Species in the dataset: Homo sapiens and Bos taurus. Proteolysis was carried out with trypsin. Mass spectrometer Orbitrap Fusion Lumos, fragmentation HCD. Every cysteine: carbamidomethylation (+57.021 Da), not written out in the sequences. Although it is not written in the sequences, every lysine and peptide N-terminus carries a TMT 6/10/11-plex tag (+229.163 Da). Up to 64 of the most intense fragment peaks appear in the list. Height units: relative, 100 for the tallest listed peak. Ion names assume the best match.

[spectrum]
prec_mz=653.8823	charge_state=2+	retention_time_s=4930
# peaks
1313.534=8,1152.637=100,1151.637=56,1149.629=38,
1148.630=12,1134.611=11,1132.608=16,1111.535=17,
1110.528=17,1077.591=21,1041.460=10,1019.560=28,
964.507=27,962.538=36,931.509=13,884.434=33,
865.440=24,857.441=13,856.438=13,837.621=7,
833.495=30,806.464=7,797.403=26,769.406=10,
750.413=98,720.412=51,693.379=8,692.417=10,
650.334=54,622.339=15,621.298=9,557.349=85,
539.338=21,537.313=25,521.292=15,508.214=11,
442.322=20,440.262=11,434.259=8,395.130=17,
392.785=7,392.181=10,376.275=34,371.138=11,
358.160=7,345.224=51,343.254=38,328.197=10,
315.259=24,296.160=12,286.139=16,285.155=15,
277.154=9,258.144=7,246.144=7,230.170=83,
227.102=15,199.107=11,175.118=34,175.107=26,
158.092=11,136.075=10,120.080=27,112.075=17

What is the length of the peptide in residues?
Number of residues: 9.

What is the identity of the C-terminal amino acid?
Arginine, R.

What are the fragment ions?
y1 +R (175.118) | y3 +GI (345.224) | y6 +YLE (750.413) | y7 +D (865.440) | y8 +V (964.507) | b1 +L (343.254) | b2 +V (442.322) | b3 +D (557.349) | b4 +Y (720.412) | b5 +L (833.495) | b6 +E (962.538) | b7 +G (1019.560) | y1-NH3 (158.092) | y3-NH3 (328.197) | b3-H2O (539.338) | a1 (315.259) | a4 (692.417) | internal YL (277.154) | internal DYL (392.181) | imm Y (136.075) | cleaved tag (230.170)

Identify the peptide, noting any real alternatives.
LVDYLEGIR [99%]

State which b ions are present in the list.
b1, b2, b3, b4, b5, b6 and b7.

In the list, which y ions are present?
y1, y3, y6, y7 and y8.

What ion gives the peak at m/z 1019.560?
m/z 1019.560 is assigned as b7, that is, the first 7 residues (LVDYLEG), charge 1+.